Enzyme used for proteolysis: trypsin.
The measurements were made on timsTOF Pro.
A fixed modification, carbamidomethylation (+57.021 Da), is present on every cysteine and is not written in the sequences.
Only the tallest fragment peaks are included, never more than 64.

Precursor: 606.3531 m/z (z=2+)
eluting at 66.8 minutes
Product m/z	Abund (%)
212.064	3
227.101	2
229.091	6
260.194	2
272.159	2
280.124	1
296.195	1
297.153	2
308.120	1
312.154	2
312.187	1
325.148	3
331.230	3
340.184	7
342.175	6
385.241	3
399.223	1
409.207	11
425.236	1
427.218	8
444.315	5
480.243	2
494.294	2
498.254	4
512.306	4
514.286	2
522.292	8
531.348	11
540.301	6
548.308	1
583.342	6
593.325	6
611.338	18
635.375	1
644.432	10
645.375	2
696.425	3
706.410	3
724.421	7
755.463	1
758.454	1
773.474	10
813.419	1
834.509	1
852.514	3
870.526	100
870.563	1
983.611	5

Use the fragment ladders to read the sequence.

The precursor, m/z 606.3531 with charge state 2+, has neutral mass 1210.692 Da.

y series, read from the C-terminus, starting from water plus a proton (19.018):
y2 260.194: +241.176 = possibly K + L/I
y3 331.230: +71.036 = A
y4 444.315: +113.085 = L/I
y5 531.348: +87.033 = S
y6 644.432: +113.084 = L/I
y7 773.474: +129.042 = E
y8 870.526: +97.052 = P
y9 983.611: +113.085 = L/I
Last y ion to MH+: 228.09 = possibly M + P, or N + N

b series (read from the N-terminus; start 1.007, a proton):
b2 229.091: +228.084 = possibly M + P, or N + N
b3 342.175: +113.084 = L/I

Sequence with mass gaps: [228.084 Da]LPELSLA[241.176 Da]. I and L are not distinguished.

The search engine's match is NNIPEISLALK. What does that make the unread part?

228.084 Da is NN, whose residues add up to 228.086.
241.176 Da is LK, whose residues add up to 241.179.
The whole peptide comes to 1210.692 Da, against 1210.692 measured.

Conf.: very strong, 99%
Fragment ions: 870.526 = y8, 611.338 = int PEISLA, 531.348 = y5, 644.432 = y6, 773.474 = y7, 427.218 = int PEIS, 340.184 = int IPE, 342.175 = b3, 229.091 = b2, 540.301 = int PEISL, 983.611 = y9, 444.315 = y4, 385.241 = int ISLA, 212.064 = b2-NH3, 325.148 = b3-NH3, 331.230 = y3, 852.514 = y8-H2O, 260.194 = y2, 227.101 = int PE, 272.159 = int SLA, 755.463 = y7-H2O